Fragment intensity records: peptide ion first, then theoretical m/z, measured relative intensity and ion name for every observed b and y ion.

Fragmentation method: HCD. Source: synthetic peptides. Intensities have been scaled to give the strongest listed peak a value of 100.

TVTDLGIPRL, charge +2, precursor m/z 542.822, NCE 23
* 201.123 -- 47 b2
* 302.171 -- 9 b3
* 334.726 -- 2 y6++
* 385.256 -- 36 y3
* 417.198 -- 11 b4
* 442.764 -- 14 y8++
* 477.274 -- 1 b9++
* 492.298 -- 1 y9++
* 498.340 -- 8 y4
* 530.282 -- 9 b5
* 555.361 -- 61 y5
* 587.304 -- 6 b6
* 668.445 -- 19 y6
* 700.388 -- 7 b7
* 783.472 -- 20 y7
* 884.520 -- 100 y8

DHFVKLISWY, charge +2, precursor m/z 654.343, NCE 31
* 182.081 -- 17 y1
* 253.093 -- 100 b2
* 368.160 -- 17 y2
* 400.162 -- 39 b3
* 427.250 -- 4 b7++
* 455.193 -- 8 y3
* 499.230 -- 20 b4
* 563.806 -- 12 b9++
* 568.277 -- 4 y4
* 596.829 -- 10 y9++
* 627.325 -- 5 b5
* 740.409 -- 26 b6
* 809.456 -- 12 y6
* 908.524 -- 14 y7
* 940.525 -- 20 b8
* 1055.592 -- 21 y8
* 1126.604 -- 5 b9

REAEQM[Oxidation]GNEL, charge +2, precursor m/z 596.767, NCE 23
* 132.102 -- 3 y1
* 261.145 -- 7 y2
* 286.151 -- 3 b2
* 357.188 -- 6 b3
* 375.187 -- 2 y3
* 381.166 -- 5 b6++
* 409.677 -- 1 b7++
* 432.209 -- 3 y4
* 466.698 -- 15 b8++
* 486.231 -- 13 b4
* 531.219 -- 100 b9++
* 579.244 -- 11 y5
* 614.289 -- 17 b5
* 707.303 -- 4 y6
* 761.325 -- 20 b6
* 818.346 -- 9 b7
* 836.345 -- 1 y7
* 932.389 -- 22 b8
* 1061.432 -- 13 b9

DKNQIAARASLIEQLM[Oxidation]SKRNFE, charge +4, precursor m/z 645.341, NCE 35
* 148.060 -- 100 y1
* 244.129 -- 61 b2
* 295.129 -- 12 y2
* 300.161 -- 4 b5++
* 347.188 -- 6 y5++
* 358.172 -- 24 b3
* 371.198 -- 6 b7++
* 390.704 -- 12 y6++
* 449.249 -- 4 b8++
* 464.221 -- 16 y7++
* 484.767 -- 4 b9++
* 486.231 -- 10 b4
* 520.763 -- 20 y8++
* 528.283 -- 14 b10++
* 565.273 -- 24 y4
* 584.825 -- 37 b11++
* 599.315 -- 12 b5
* 613.324 -- 10 y15+++
* 649.314 -- 10 y10++
* 660.683 -- 35 y17+++
* 693.368 -- 16 y5
* 698.377 -- 35 y18+++
* 705.889 -- 25 b13++
* 741.063 -- 37 y19+++
* 741.389 -- 55 b7
* 762.078 -- 4 b20+++
* 762.398 -- 14 y12++
* 769.918 -- 20 b14++
* 779.078 -- 80 y20+++
* 780.400 -- 65 y6
* 805.914 -- 6 y13++
* 811.101 -- 10 b21+++
* 826.460 -- 6 b15++
* 841.433 -- 4 y14++
* 927.435 -- 22 y7
* 990.520 -- 8 y17++
* 1040.519 -- 10 y8
* 1047.062 -- 4 y18++
* 1168.643 -- 8 b11

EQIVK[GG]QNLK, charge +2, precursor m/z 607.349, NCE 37
* 147.113 -- 27 y1
* 258.108 -- 77 b2
* 260.197 -- 9 y2
* 374.240 -- 32 y3
* 422.256 -- 6 y6++
* 470.261 -- 5 b4
* 502.298 -- 41 y4
* 744.436 -- 100 y5
* 843.505 -- 92 y6
* 956.589 -- 52 y7

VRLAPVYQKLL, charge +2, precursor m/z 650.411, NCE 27
* 132.102 -- 2 y1
* 245.186 -- 8 y2
* 256.177 -- 1 b2
* 373.281 -- 10 y3
* 400.245 -- 2 b7++
* 440.298 -- 9 b4
* 464.274 -- 5 b8++
* 501.340 -- 2 y4
* 528.322 -- 8 b9++
* 537.351 -- 2 b5
* 584.864 -- 100 b10++
* 636.419 -- 23 b6
* 664.403 -- 2 y5
* 799.482 -- 21 b7
* 860.524 -- 2 y7
* 927.541 -- 53 b8
* 1055.636 -- 18 b9

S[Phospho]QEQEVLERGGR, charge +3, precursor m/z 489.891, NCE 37
* 175.119 -- 60 y1
* 223.135 -- 23 y4++
* 232.140 -- 5 y2
* 287.656 -- 13 y5++
* 289.162 -- 30 y3
* 344.198 -- 43 y6++
* 393.733 -- 68 y7++
* 445.263 -- 6 y4
* 458.254 -- 82 y8++
* 522.283 -- 100 y9++
* 586.805 -- 79 y10++
* 650.834 -- 7 y11++
* 687.390 -- 8 y6

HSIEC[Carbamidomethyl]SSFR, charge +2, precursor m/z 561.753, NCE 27
* 175.119 -- 6 y1
* 225.098 -- 54 b2
* 338.182 -- 8 b3
* 467.225 -- 4 b4
* 496.251 -- 3 y4
* 627.255 -- 1 b5
* 656.282 -- 11 y5
* 785.325 -- 29 y6
* 898.409 -- 71 y7
* 985.441 -- 100 y8